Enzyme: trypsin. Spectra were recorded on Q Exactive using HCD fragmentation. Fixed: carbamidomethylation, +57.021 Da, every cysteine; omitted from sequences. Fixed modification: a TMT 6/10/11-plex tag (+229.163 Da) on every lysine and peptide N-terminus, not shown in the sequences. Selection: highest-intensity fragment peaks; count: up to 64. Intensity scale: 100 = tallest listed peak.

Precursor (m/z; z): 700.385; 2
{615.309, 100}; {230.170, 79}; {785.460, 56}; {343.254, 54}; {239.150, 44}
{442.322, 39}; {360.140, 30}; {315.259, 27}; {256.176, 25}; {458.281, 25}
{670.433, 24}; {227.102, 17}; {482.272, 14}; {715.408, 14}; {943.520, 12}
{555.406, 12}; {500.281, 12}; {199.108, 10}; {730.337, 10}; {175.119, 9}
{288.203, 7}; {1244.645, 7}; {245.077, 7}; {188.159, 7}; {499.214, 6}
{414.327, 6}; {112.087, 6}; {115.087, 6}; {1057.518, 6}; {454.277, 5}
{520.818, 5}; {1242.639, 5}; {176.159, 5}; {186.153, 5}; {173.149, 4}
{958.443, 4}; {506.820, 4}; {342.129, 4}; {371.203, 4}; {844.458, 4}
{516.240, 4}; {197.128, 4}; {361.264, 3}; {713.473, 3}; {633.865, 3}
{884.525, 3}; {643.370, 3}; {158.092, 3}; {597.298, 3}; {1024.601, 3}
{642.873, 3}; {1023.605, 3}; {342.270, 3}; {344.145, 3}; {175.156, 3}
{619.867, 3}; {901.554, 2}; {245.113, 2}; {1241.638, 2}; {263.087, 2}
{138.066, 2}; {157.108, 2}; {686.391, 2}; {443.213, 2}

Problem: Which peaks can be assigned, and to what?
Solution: 263.09 is y2 +ED; 360.14 is y3 +P; 516.24 is y4 +R; 615.31 is y5 +V; 730.34 is y6 +D; 958.44 is y8 +ID; 1057.52 is y9 +V; 343.25 is b1 +L; 442.32 is b2 +V; 555.41 is b3 +I; 670.43 is b4 +D; 785.46 is b5 +D; 884.53 is b6 +V; 520.82 is b7²⁺ +R; 633.87 is b9²⁺ +PE; 245.08 is y2-H2O; 342.13 is y3-H2O; 499.21 is y4-NH3; 597.30 is y5-H2O; 1023.61 is b7-NH3; 315.26 is a1; 414.33 is a2; 199.11 is internal PE-CO; 227.10 is internal PE; 256.18 is internal VR; 344.15 is internal IDD; 371.20 is internal DVR; 443.21 is internal VIDD; 482.27 is internal VRPE; 112.09 is imm. R-NH3; 230.17 is tag ion; 1024.60 is b7-NH3 isotope

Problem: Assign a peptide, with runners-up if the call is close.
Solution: LVIDDVRPED
Probability: 99%